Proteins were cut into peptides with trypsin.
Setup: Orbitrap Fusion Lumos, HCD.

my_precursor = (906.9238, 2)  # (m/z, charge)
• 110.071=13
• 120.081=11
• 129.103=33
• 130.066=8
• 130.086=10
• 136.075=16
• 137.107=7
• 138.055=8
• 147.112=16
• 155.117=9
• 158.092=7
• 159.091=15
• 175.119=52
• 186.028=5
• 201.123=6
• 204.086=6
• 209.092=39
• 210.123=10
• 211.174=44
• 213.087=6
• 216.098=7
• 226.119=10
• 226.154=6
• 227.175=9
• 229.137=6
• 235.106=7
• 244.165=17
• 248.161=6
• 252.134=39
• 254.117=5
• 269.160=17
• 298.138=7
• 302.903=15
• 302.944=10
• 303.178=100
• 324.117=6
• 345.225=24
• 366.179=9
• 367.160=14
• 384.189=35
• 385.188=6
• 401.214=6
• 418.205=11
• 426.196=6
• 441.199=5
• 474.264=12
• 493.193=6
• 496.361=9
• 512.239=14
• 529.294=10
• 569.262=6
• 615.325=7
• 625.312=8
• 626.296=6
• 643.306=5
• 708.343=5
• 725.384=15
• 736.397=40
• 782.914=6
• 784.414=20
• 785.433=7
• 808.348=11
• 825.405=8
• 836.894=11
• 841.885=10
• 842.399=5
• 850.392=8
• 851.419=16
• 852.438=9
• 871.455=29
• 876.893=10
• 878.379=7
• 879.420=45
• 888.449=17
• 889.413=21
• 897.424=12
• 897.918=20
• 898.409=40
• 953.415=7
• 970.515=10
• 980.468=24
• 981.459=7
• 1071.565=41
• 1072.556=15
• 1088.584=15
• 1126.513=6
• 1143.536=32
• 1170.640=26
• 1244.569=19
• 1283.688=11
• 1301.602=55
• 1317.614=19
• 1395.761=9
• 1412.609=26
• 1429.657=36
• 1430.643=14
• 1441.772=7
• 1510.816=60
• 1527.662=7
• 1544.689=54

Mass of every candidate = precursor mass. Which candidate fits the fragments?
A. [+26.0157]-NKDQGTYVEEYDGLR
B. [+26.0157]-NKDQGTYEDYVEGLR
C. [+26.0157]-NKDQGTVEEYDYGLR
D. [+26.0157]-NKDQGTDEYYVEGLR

B, i.e. [+26.0157]-NKDQGTYEDYVEGLR.

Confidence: fairly confident, 90%
Matched peaks: 136.075 immonium Y; 158.092 y1-NH3; 175.119 y1; 252.134 b2-NH3; 269.160 b2; 345.225 y3; 366.179 b3-H2O; 367.160 b3-NH3; 384.189 b3; 474.264 y4; 512.239 b4; 569.262 b5; 736.397 y6; 836.894 y14++; 851.419 y7; 897.918 precursor-H2O++; 898.409 precursor-NH3++; 980.468 y8; 1126.513 y9-NH3; 1143.536 y9; 1244.569 y10; 1301.602 y11; 1412.609 y12-NH3; 1429.657 y12; 1527.662 y13-NH3; 1544.689 y13